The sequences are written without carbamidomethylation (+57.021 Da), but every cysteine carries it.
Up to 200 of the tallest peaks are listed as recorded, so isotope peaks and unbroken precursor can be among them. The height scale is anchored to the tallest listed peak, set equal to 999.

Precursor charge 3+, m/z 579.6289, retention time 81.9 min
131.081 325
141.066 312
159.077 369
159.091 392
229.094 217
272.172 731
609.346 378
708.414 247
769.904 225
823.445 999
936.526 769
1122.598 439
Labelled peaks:
  272.172 y2
  609.346 y5
  708.414 y6
  823.445 y7
  936.526 y8
  1122.598 y9
  159.077 b2
  141.066 b2-H2O
  131.081 a2
  229.094 int. NGG
  159.091 Imm-W
Assignment: GTENGGVWLDVSHLPR, 90%
Chemical formula: C76H117N23O24 | Calculated monoisotopic mass: 1735.8642 Da | Mass error: +0.4 ppm | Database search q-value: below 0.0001 | Precursor neutral mass: 1735.865 Da

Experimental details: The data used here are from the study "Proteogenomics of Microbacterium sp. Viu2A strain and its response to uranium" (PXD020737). Organism: Microbacterium sp. Protease for the digest: trypsin. Measured on Q Exactive HF.